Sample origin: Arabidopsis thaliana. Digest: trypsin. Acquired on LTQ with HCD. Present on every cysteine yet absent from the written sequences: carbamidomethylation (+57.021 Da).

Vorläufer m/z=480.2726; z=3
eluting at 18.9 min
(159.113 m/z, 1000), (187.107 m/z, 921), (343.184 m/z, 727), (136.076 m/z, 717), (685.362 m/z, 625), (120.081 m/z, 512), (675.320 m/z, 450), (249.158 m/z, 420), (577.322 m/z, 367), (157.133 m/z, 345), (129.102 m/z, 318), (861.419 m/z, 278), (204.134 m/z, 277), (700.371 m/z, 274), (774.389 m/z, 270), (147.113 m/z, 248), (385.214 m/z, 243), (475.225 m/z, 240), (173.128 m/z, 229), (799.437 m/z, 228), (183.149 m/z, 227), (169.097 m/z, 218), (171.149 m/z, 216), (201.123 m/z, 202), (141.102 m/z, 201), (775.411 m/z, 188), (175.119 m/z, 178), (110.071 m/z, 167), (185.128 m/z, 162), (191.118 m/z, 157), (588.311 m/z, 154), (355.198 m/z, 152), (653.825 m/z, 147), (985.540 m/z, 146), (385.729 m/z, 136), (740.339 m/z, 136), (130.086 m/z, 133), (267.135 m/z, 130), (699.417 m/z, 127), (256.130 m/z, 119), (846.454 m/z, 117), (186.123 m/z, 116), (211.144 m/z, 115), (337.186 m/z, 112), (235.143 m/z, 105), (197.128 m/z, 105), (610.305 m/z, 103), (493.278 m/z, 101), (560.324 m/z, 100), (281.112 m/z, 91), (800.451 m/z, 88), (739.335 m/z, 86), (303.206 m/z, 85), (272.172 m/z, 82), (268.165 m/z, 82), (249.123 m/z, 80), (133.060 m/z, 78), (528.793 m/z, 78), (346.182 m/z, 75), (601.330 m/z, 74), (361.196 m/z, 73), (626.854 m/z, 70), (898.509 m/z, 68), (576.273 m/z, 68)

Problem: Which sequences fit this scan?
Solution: SVVPASVVGENKPR
Probability correct: 99%
Also possible: none

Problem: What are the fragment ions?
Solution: 159.113 [a2]; 169.097 [b2-18]; 175.119 [y1]; 187.107 [b2]; 256.130 [internal PAS]; 268.165 [b3-18]; 272.172 [y2]; 355.198 [internal VPAS]; 385.214 [y11^3]; 493.278 [y9^2]; 528.793 [y10^2]; 577.322 [y11^2]; 626.854 [y12^2]; 700.371 [y6]; 799.437 [y7]; 898.509 [y8]; 985.540 [y9]